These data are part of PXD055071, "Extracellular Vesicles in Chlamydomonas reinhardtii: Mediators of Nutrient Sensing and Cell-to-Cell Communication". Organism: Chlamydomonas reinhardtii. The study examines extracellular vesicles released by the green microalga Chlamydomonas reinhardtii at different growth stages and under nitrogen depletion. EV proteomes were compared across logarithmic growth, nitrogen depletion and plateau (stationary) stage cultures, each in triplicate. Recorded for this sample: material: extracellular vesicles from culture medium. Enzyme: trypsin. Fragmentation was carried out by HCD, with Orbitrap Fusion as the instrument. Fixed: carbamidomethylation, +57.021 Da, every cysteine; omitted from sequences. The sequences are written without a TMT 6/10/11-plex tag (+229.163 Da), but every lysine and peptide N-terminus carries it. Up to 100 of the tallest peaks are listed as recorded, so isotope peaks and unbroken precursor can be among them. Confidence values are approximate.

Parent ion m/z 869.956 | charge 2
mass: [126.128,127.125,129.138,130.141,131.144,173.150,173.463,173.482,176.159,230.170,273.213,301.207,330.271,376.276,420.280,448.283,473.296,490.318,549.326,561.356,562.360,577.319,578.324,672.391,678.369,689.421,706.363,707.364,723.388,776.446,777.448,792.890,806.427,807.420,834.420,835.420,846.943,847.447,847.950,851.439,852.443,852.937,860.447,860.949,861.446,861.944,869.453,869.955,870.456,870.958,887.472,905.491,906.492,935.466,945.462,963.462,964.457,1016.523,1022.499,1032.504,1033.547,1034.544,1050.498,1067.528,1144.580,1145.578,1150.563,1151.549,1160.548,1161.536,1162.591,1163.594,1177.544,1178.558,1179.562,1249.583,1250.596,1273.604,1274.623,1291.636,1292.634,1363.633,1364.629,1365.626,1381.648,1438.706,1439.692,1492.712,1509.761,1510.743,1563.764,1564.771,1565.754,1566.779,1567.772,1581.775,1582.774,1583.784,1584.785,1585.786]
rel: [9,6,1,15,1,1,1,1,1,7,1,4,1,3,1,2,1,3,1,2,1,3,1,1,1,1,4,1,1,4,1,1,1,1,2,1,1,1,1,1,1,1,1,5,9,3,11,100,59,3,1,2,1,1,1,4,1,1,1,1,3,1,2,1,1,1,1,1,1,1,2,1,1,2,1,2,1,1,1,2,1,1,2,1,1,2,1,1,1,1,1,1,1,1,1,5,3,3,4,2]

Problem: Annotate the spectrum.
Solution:
y1: 376.28
y2: 490.32
y3: 561.36
y4: 689.42
y5: 776.45
y6: 905.49
y7: 1033.55
y8: 1162.59
y9: 1291.64
y10: 1438.71
b1: 301.21
b3: 577.32
b4: 706.36
b5: 834.42
b6: 963.46
b7: 1050.50
b8: 1178.56
b9: 1249.58
b10: 1363.63
y2-NH3: 473.30
y4-NH3: 672.39
y6-H2O: 887.47
y7-NH3: 1016.52
y8-H2O: 1144.58
b8-H2O: 1160.55
b8-NH3: 1161.54
a1: 273.21
a2: 420.28
a3: 549.33
a4: 678.37
a5: 806.43
a6: 935.47
a7: 1022.50
a8: 1150.56
precursor-H2O++: 860.95
precursor-NH3++: 861.45
precursor++: 869.96
whole tag: 230.17
reporter ion: 126.13
reporter ion: 127.13
reporter ion: 129.14
reporter ion: 130.14
reporter ion: 131.14
y3 isotope: 562.36
b3 isotope: 578.32
b4 isotope: 707.36
y5 isotope: 777.45
b5 isotope: 835.42
precursor-NH3++ isotope: 861.94
precursor++ isotope: 870.46
precursor++ 2nd isotope: 870.96
y6 isotope: 906.49
b6 isotope: 964.46
y7 isotope: 1034.54
y8-H2O isotope: 1145.58
y8 isotope: 1163.59
b8 isotope: 1179.56
b9 isotope: 1250.60
y9 isotope: 1292.63
b10 isotope: 1364.63
b10 2nd isotope: 1365.63

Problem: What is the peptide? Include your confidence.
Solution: AFEEQESQANK
Estimated probability: 0.99

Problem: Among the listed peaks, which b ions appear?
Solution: b1, b3, b4, b5, b6, b7, b8, b9 and b10.

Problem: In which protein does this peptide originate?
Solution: Serine/threonine-protein phosphatase 2A 55 kDa regulatory subunit B (CHLRE_01g055420v5, A8JCR1), residues 294 to 304.

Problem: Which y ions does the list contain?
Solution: y1, y2, y3, y4, y5, y6, y7, y8, y9 and y10.